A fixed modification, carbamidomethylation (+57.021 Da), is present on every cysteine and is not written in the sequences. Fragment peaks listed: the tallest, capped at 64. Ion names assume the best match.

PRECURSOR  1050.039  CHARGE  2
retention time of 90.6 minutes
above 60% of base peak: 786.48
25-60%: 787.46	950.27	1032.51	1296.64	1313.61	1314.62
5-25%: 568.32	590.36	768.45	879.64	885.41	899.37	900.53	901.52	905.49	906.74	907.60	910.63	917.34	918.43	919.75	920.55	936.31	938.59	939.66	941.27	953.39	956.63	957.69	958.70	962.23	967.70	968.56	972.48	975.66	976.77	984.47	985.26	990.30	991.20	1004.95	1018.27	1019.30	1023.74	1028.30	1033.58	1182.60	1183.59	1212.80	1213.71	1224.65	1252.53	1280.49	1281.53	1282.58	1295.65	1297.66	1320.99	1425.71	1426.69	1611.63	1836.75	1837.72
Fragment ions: y_5 at 590.36, y_7 at 786.48, y_9 at 956.63, y_11 at 1182.60, y_12 at 1296.64, y_13 at 1425.71, y_17++ at 950.27, b_8 at 917.34, b_12 at 1313.61, y_7-H2O at 768.45, y_9-H2O at 938.59, b_8-NH3 at 900.53, b_12-H2O at 1295.65, y_8 or b_8-H2O at 899.37, y_7 isotope at 787.46, b_8-NH3 isotope at 901.52, y_9 isotope at 957.69, y_11 isotope at 1183.59, y_12 isotope at 1297.66, b_12 isotope at 1314.62
Candidate: TVM[Oxidation]VNIENPEGIPVKQDSL
Estimated confidence: secure
Modified residues: oxidation on M3
Chemical formula: C90H151N23O32S
Theoretical neutral mass: 2098.0616 Da
Cleavages seen: 7 of 18
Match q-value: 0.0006
Source protein: Complement C3 (C3, P01024)
Species: Homo sapiens
Termini: one end was not made by the enzyme
Residues the ladder does not order: T1-V2, M3-I6, P9-E10, G11-I12, P13-V14, K15-L19

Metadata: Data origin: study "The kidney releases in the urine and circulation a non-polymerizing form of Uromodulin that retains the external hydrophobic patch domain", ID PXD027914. Sample species: Homo sapiens. Proteolysis was carried out with chymotrypsin. For these spectra the fragmentation method was CID. Fragment masses are of low resolution, good to about 0.5 m/z.